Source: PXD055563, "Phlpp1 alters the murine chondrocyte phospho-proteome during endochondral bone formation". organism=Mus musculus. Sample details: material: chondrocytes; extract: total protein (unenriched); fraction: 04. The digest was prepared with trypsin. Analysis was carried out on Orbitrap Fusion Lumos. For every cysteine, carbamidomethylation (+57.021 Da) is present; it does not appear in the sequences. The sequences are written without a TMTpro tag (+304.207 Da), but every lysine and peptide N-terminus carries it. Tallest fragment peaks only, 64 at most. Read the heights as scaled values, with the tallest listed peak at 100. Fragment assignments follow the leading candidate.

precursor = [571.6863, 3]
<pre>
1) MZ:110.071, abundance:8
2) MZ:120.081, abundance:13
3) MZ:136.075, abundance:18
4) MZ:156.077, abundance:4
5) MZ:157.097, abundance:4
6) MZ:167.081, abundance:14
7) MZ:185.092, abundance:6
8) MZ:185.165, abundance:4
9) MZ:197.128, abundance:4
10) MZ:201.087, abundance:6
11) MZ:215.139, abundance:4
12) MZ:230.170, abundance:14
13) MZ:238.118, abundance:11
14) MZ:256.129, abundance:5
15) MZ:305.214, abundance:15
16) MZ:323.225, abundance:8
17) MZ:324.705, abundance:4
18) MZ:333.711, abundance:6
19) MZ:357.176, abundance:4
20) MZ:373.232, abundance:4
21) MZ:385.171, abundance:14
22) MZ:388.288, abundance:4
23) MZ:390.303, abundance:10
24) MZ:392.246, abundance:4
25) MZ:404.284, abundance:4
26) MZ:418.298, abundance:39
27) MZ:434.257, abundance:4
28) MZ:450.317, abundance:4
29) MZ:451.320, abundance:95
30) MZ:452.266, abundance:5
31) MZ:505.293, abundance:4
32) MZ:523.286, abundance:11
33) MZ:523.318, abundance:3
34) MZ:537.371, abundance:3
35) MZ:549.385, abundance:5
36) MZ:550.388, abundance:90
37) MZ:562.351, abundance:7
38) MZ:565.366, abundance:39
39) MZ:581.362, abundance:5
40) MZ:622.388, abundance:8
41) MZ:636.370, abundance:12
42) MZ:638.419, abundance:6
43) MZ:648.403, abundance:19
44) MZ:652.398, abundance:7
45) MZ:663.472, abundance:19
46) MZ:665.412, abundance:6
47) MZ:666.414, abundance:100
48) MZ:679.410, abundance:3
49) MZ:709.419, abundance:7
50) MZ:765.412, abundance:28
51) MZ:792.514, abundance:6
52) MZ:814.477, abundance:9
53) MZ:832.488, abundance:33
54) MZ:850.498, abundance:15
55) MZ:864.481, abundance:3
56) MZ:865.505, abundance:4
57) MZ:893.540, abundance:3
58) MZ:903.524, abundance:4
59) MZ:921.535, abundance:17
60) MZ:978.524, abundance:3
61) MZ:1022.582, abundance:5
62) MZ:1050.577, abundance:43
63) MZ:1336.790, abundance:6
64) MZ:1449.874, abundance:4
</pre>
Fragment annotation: 666.414 b3+, 451.320 y1+, 550.388 y2+, 1050.577 b7+, 565.366 b2+, 418.298 b1+, 832.488 b5-H2O+, 648.403 b3-H2O+, 663.472 y3+, 921.535 b6+, 305.214 cleaved tag, 850.498 b5+, 167.081 int(PS-H2O), 385.171 int(PSAE), 120.081 imm(F), 238.118 int(PSA-H2O), 390.303 a1+, 638.419 a3+, 201.087 int(AE), 792.514 y4+, 185.092 int(PS), 256.129 int(PSA), 1022.582 a7+, 157.097 int(PS-CO), 903.524 b6-H2O+, 357.176 int(TPSA), 537.371 a2+, 893.540 a6+
Best match: IFTPSAEIVK
Confidence: very strong, 99%
Not ruled out: none
Modifications: only the fixed ones
Precursor error: +0.1 ppm
Intensity explained: 73%
Bond coverage: 8 of 9
From protein: Polyribonucleotide nucleotidyltransferase 1, mitochondrial (Pnpt1, Q8K1R3)
Protein positions: 276-285
Organism: Mus musculus
Measured neutral mass: 1712.037 Da